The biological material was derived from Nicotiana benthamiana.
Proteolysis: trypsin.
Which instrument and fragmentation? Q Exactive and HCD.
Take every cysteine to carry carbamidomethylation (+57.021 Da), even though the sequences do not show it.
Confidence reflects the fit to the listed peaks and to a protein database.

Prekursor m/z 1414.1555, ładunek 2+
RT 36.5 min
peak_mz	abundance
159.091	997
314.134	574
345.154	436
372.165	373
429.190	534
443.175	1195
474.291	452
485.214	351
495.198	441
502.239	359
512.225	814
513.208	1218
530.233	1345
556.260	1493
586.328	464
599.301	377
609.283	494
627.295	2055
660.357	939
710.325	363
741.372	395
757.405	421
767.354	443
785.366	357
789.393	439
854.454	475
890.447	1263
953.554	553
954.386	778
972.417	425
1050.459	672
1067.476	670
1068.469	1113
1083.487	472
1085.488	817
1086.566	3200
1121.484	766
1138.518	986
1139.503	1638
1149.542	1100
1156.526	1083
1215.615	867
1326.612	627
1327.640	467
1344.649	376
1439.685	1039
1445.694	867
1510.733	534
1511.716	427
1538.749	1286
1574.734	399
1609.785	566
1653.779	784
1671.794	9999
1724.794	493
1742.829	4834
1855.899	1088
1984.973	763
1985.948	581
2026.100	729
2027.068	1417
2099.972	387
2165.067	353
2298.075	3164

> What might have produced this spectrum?
  ANWGTPTDEIAPETEEPVTEGEKIVD (prob. 0.99)

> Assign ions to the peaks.
159.091 is W immonium, 314.134 is PTD internal, 345.154 is WGT internal, 372.165 is b3, 429.190 is b4, 443.175 is PTDE internal, 474.291 is y4, 502.239 is a5, 512.225 is b5-H2O, 513.208 is b5-NH3, 530.233 is b5, 556.260 is PTDEI internal, 609.283 is b6-H2O, 627.295 is b6, 660.357 is y6, 710.325 is b7-H2O, 789.393 is y7, 890.447 is y8, 954.386 is b9-H2O, 972.417 is b9, 1067.476 is b10-H2O, 1068.469 is b10-NH3, 1085.488 is b10, 1086.566 is y10, 1138.518 is b11-H2O, 1139.503 is b11-NH3, 1149.542 is y21++, 1156.526 is b11, 1215.615 is y11, 1327.640 is y12-NH3, 1344.649 is y12, 1445.694 is y13, 1574.734 is y14, 1653.779 is y15-H2O, 1671.794 is y15, 1724.794 is y16-H2O, 1742.829 is y16, 1855.899 is y17, 1984.973 is y18, 2099.972 is y19, 2298.075 is y21

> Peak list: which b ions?
b3, b4, b5, b6, b9, b10 and b11.